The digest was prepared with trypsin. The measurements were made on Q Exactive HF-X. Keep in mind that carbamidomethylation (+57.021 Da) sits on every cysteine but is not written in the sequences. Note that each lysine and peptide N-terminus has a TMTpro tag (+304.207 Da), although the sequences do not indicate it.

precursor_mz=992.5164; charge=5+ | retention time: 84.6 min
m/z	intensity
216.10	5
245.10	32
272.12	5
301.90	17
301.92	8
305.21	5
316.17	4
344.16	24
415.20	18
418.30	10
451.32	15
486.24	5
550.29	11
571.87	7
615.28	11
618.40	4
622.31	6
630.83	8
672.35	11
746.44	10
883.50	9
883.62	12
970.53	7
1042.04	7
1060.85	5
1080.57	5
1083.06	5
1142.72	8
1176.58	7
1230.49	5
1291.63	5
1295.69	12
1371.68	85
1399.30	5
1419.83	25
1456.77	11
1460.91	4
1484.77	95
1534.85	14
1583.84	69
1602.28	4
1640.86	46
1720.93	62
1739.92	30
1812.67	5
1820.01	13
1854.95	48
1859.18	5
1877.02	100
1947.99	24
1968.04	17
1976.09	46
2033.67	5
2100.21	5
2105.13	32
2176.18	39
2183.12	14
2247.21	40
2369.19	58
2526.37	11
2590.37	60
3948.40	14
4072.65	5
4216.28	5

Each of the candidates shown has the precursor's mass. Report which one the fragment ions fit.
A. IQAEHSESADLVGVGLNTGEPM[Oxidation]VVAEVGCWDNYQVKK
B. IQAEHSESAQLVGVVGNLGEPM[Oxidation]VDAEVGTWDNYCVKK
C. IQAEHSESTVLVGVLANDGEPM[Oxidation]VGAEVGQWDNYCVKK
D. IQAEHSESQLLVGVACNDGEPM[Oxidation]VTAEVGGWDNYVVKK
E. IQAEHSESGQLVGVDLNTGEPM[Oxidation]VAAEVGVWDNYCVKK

IQAEHSESGQLVGVDLNTGEPM[Oxidation]VAAEVGVWDNYCVKK, option E.

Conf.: firm
Annotation:
451.32,y(1) +K
883.62,y(2) +K
1142.72,y(4) +CV
571.87,y(4)++
1419.83,y(6) +NY
1534.85,y(7) +D
1720.93,y(8) +W
1820.01,y(9) +V
1877.02,y(10) +G
1976.09,y(11) +V
2105.13,y(12) +E
2176.18,y(13) +A
2247.21,y(14) +A
2590.37,y(17) +PM[Oxidation]V
1295.69,y(17)++
418.30,b(1) +I
746.44,b(4) +QAE
883.50,b(5) +H
970.53,b(6) +S
550.29,b(7)++ +E
622.31,b(9)++ +SG
1371.68,b(10) +Q
1484.77,b(11) +L
1583.84,b(12) +V
1640.86,b(13) +G
1739.92,b(14) +V
1854.95,b(15) +D
1968.04,b(16) +L
2183.12,b(18) +NT
2369.19,b(20) +GE
2526.37,y(17)-CH4SO
1083.06,b(18)-H2O++
1176.58,b(20)-NH3++
1456.77,a(11)
216.10,internal-NT
245.10,internal-PM[Oxidation]
272.12,internal-GVD
344.16,internal-PM[Oxidation]V
415.20,internal-PM[Oxidation]VA
486.24,internal-PM[Oxidation]VAA
615.28,internal-PM[Oxidation]VAAE
305.21,tag ion